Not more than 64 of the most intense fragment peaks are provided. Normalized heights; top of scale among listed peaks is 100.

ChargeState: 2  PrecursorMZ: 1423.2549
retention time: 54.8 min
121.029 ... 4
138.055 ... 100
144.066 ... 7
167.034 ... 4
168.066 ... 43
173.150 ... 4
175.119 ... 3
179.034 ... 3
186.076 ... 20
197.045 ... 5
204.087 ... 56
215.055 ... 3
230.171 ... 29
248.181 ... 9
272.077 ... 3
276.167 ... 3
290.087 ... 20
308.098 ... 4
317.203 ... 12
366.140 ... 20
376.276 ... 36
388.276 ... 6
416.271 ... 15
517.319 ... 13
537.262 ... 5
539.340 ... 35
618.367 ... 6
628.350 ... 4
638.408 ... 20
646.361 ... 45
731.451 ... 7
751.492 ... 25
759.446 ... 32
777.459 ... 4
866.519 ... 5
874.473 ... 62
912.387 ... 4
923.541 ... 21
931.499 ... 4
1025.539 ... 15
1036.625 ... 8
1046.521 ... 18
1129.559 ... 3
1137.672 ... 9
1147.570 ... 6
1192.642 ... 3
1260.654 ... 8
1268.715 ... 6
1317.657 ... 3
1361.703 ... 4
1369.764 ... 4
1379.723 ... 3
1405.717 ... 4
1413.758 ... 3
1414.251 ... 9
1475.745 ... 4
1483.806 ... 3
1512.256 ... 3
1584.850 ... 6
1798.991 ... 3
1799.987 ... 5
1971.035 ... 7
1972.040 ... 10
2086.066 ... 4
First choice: (tmt)-SVTELN(deam)GDTITNTMTLGDIVYK(tmt) as its M+1 isotope (highly likely)
Modified residues: a TMT 6/10/11-plex tag on the N-terminus, deamidation on N6 and a TMT 6/10/11-plex tag on K22 | Elemental formula: C118[13C]8H208N26[15N]2O43S | Calculated monoisotopic mass: 2843.4880 Da | Backbone bonds with an ion: 21 of 21 | Protein match: Fatty acid-binding protein, liver (Fabp1, P12710) | Protein positions: 100-121 | Taxon: Mus musculus | Order taken from the database: none
Peaks accounted for: 230.171 [tag ion]; 317.203 [b1]; 376.276 [y1]; 388.276 [a2]; 416.271 [b2]; 517.319 [b3]; 539.340 [y2]; 618.367 [a4]; 628.350 [b4-H2O]; 638.408 [y3]; 646.361 [b4]; 731.451 [a5]; 751.492 [y4]; 759.446 [b5]; 866.519 [y5]; 874.473 [b6]; 923.541 [y6]; 931.499 [b7]; 1036.625 [y7]; 1046.521 [b8]; 1129.559 [b9-H2O]; 1137.672 [y8]; 1147.570 [b9]; 1260.654 [b10]; 1268.715 [y9]; 1361.703 [b11]; 1369.764 [y10]; 1413.758 [parent-H2O++]; 1414.251 [parent-NH3++]; 1475.745 [b12]; 1483.806 [y11]; 1584.850 [y12]; 1798.991 [y14]; 1799.987 [y14 isotope]; 1971.035 [y16]; 1972.040 [y16 isotope]; 2086.066 [y17]

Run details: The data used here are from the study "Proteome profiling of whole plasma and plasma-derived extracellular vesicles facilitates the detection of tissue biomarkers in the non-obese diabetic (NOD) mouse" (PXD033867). The sample material stems from Mus musculus. Recorded for this sample: strain: NOD; fraction: HiRIEF fraction 02. For digestion, trypsin was used. The fragmentation method was HCD, and the measurements were made on Q Exactive HF.